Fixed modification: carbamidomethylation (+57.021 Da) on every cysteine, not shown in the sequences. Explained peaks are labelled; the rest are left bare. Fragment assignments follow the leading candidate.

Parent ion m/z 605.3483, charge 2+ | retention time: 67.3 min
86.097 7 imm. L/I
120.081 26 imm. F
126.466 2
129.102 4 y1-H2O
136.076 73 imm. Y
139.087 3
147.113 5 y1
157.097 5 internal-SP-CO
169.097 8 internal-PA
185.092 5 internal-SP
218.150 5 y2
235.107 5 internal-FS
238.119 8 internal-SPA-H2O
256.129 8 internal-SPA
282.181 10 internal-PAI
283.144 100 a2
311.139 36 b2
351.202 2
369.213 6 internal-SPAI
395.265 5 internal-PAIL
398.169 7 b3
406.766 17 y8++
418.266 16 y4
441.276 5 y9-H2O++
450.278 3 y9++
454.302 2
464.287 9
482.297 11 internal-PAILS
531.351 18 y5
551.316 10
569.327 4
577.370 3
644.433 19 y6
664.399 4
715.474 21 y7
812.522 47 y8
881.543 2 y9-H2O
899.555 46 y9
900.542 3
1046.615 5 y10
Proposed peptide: YFSPAILSIAK
Certainty: confident
Modifications: none; Calculated mass: 1208.6805 Da; Matched intensity: 93%; Bond coverage: 9 of 10; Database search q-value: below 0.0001; Protein match: Phytanoyl-CoA dioxygenase family protein (SMACR_03481, A0A8S8ZXQ5); Location: 81-91; Protein's organism: Sordaria macrospora; Precursor neutral mass: 1208.682 Da; Residues whose order the peaks leave open: S8-I9

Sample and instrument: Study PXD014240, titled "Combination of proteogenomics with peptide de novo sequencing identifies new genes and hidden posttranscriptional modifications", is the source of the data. Sample species: Sordaria macrospora. Sample details: strain: R19027 (wild type); genotype: wild type; genome: PRJNA391581; material: mycelium; time: 7 days; medium: BMM liquid medium; method: trypsin digestion, pH 8. The peptides come from proteins digested with trypsin.